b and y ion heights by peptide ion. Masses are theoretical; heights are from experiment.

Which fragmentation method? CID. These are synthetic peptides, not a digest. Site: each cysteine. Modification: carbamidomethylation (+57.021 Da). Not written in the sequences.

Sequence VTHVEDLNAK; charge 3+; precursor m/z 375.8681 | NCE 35
147.113 0.03 <y1>,
166.600 0.01 <y3++>,
201.123 0.05 <b2>,
218.150 0.04 <y2>,
219.129 0.02 <b4++>,
223.142 0.27 <y4++>,
280.656 0.03 <y5++>,
283.650 0.14 <b5++>,
332.193 0.26 <y3>,
338.182 0.15 <b3>,
341.164 0.13 <b6++>,
345.177 0.01 <y6++>,
394.711 0.08 <y7++>,
397.706 0.03 <b7++>,
437.251 1.00 <b4>,
445.277 0.14 <y4>,
454.727 0.05 <b8++>,
463.241 0.20 <y8++>,
490.246 0.01 <b9++>,
560.304 0.30 <y5>,
566.293 0.03 <b5>,
681.320 0.09 <b6>,
689.346 0.07 <y6>,
788.415 0.08 <y7>,
794.404 0.01 <b7>,
908.447 0.01 <b8>

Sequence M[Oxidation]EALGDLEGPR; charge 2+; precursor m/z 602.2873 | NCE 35
175.119 0.01 <y1>,
272.172 0.03 <y2>,
277.085 0.24 <b2>,
286.164 0.01 <y5++>,
329.193 0.19 <y3>,
348.122 0.44 <b3>,
372.188 0.01 <y7++>,
428.730 0.02 <y8++>,
458.236 0.09 <y4>,
461.206 0.27 <b4>,
464.248 0.01 <y9++>,
518.228 0.04 <b5>,
528.770 0.01 <y10++>,
571.320 0.16 <y5>,
633.255 0.07 <b6>,
686.347 0.11 <y6>,
743.368 1.00 <y7>,
746.339 0.05 <b7>,
856.452 0.56 <y8>,
875.382 0.12 <b8>,
927.489 0.37 <y9>,
932.403 0.03 <b9>,
1029.456 0.01 <b10>,
1056.532 0.02 <y10>

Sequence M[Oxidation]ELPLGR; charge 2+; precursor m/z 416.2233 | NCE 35
175.119 0.01 <y1>,
221.642 0.03 <y4++>,
232.140 0.04 <y2>,
277.085 0.30 <b2>,
278.184 0.04 <y5++>,
342.706 0.01 <y6++>,
345.224 0.02 <y3>,
390.169 0.53 <b3>,
442.277 1.00 <y4>,
487.222 0.01 <b4>,
555.361 0.36 <y5>,
600.306 0.01 <b5>,
657.328 0.01 <b6>,
684.404 0.03 <y6>

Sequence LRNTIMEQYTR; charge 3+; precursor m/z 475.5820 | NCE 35
175.119 0.13 <y1>,
192.621 0.01 <b3++>,
220.119 0.02 <y3++>,
243.145 0.10 <b4++>,
270.192 0.04 <b2>,
276.167 0.42 <y2>,
284.148 0.12 <y4++>,
299.687 0.44 <b5++>,
348.669 0.15 <y5++>,
365.207 0.30 <b6++>,
384.235 0.06 <b3>,
414.189 1.00 <y6++>,
429.729 0.36 <b7++>,
439.230 0.71 <y3>,
485.283 0.58 <b4>,
493.758 0.38 <b8++>,
521.255 0.02 <y8++>,
567.289 0.65 <y4>,
575.290 0.31 <b9++>,
578.277 0.02 <y9++>,
598.367 0.76 <b5>,
625.814 0.13 <b10++>,
656.327 0.08 <y10++>,
696.331 0.50 <y5>,
729.408 0.27 <b6>,
827.372 0.67 <y6>,
858.450 0.07 <b7>,
940.456 0.01 <y7>,
986.509 0.01 <b8>

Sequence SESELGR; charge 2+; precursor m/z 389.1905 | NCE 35
175.119 0.03 <y1>,
217.082 0.46 <b2>,
232.140 0.07 <y2>,
281.153 0.02 <y5++>,
304.114 0.07 <b3>,
345.224 0.11 <y3>,
345.674 0.11 <y6++>,
433.157 0.03 <b4>,
474.267 0.09 <y4>,
546.241 0.03 <b5>,
561.299 1.00 <y5>,
603.262 0.01 <b6>,
690.342 0.01 <y6>

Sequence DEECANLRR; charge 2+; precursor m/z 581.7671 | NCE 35
175.119 0.05 <y1>,
245.077 0.04 <b2>,
279.677 0.01 <y4++>,
315.196 0.02 <y5++>,
331.220 0.01 <y2>,
374.119 0.04 <b3>,
395.211 0.32 <y6++>,
444.304 0.02 <y3>,
459.732 0.41 <y7++>,
494.711 0.02 <b8++>,
524.254 1.00 <y8++>,
534.150 0.03 <b4>,
558.347 0.03 <y4>,
605.187 0.01 <b5>,
629.384 0.01 <y5>,
719.230 0.01 <b6>,
789.415 0.01 <y6>,
832.314 0.01 <b7>,
918.457 0.01 <y7>,
988.415 0.13 <b8>,
1047.500 0.01 <y8>

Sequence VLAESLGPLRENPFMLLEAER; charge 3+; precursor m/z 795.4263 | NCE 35
284.197 0.02 <b3>,
304.162 0.02 <y2>,
309.166 0.01 <y5++>,
365.708 0.01 <y6++>,
375.199 0.04 <y3>,
413.239 0.03 <b4>,
431.229 0.01 <y7++>,
500.271 0.02 <b5>,
504.241 0.15 <y4>,
518.811 0.02 <b10++>,
553.289 0.15 <y9++>,
610.311 0.03 <y10++>,
613.356 0.10 <b6>,
617.325 0.19 <y5>,
640.354 0.12 <b12++>,
670.377 0.06 <b7>,
674.832 0.01 <y11++>,
688.880 0.03 <b13++>,
730.409 0.18 <y6>,
752.882 0.06 <y12++>,
767.430 0.03 <b8>,
809.424 0.01 <y13++>,
827.935 0.11 <b15++>,
857.951 0.42 <y14++>,
861.450 0.16 <y7>,
880.514 0.01 <b9>,
884.477 0.13 <b16++>,
886.462 1.00 <y15++>,
941.019 0.07 <b17++>,
943.004 0.21 <y16++>,
986.520 0.25 <y17++>,
1005.540 0.05 <b18++>,
1008.518 0.04 <y8>,
1036.615 0.01 <b10>,
1041.059 0.02 <b19++>,
1051.041 0.17 <y18++>,
1086.560 0.55 <y19++>,
1105.571 0.15 <y9>,
1105.580 0.15 <b20++>,
1143.102 0.03 <y20++>,
1165.658 0.02 <b11>,
1219.614 0.01 <y10>,
1279.700 0.06 <b12>,
1348.657 0.02 <y11>,
1523.822 0.01 <b14>,
1654.862 0.01 <b15>,
1767.946 0.01 <b16>

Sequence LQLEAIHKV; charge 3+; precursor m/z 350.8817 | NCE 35
118.086 0.01 <y1>,
192.124 0.01 <y3++>,
242.150 0.19 <b2>,
246.181 0.02 <y2>,
248.666 0.01 <y4++>,
284.184 0.05 <y5++>,
348.706 0.01 <y6++>,
355.234 0.01 <b3>,
383.240 0.07 <y3>,
403.232 0.01 <b7++>,
405.248 1.00 <y7++>,
467.279 0.01 <b8++>,
469.277 0.20 <y8++>,
484.277 0.01 <b4>,
496.324 0.01 <y4>,
555.314 0.02 <b5>,
567.361 0.05 <y5>,
668.398 0.01 <b6>,
696.404 0.01 <y6>,
805.457 0.01 <b7>,
809.488 0.01 <y7>

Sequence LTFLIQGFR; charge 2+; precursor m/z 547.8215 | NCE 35
175.119 0.05 <y1>,
215.139 0.18 <b2>,
310.679 0.02 <y5++>,
322.187 0.13 <y2>,
362.207 0.17 <b3>,
367.221 0.01 <y6++>,
379.209 0.75 <y3>,
440.756 0.74 <y7++>,
475.292 0.43 <b4>,
491.279 0.10 <y8++>,
507.267 0.87 <y4>,
588.376 0.42 <b5>,
620.352 0.95 <y5>,
716.434 0.41 <b6>,
733.436 0.40 <y6>,
773.456 0.09 <b7>,
880.504 1.00 <y7>,
920.524 0.11 <b8>,
981.552 0.04 <y8>

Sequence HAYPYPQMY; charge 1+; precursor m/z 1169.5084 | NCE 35
372.167 0.04 <b3>,
441.180 0.01 <y3>,
469.219 0.02 <b4>,
538.233 0.72 <y4>,
632.283 0.27 <b5>,
701.296 0.11 <y5>,
729.336 0.02 <b6>,
798.349 0.87 <y6>,
857.394 0.10 <b7>,
961.412 1.00 <y7>,
988.435 0.33 <b8>,
1032.450 0.04 <y8>

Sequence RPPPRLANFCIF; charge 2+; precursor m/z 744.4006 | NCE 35
254.161 0.10 <b2>,
279.170 0.04 <y2>,
351.214 0.03 <b3>,
359.230 0.01 <b6++>,
394.748 0.03 <b7++>,
439.201 0.07 <y3>,
448.267 0.04 <b4>,
451.770 0.06 <b8++>,
520.771 0.03 <y8++>,
525.304 0.08 <b9++>,
569.297 0.07 <y9++>,
586.269 0.07 <y4>,
604.368 0.21 <b5>,
605.319 0.61 <b10++>,
617.824 0.19 <y10++>,
661.861 0.52 <b11++>,
666.350 0.31 <y11++>,
700.312 0.30 <y5>,
717.452 0.34 <b6>,
771.349 0.11 <y6>,
788.489 0.03 <b7>,
884.433 0.03 <y7>,
902.532 0.02 <b8>,
1040.535 0.02 <y8>,
1049.600 0.08 <b9>,
1137.587 0.14 <y9>,
1209.631 0.03 <b10>,
1234.640 0.39 <y10>,
1322.715 0.02 <b11>,
1331.693 1.00 <y11>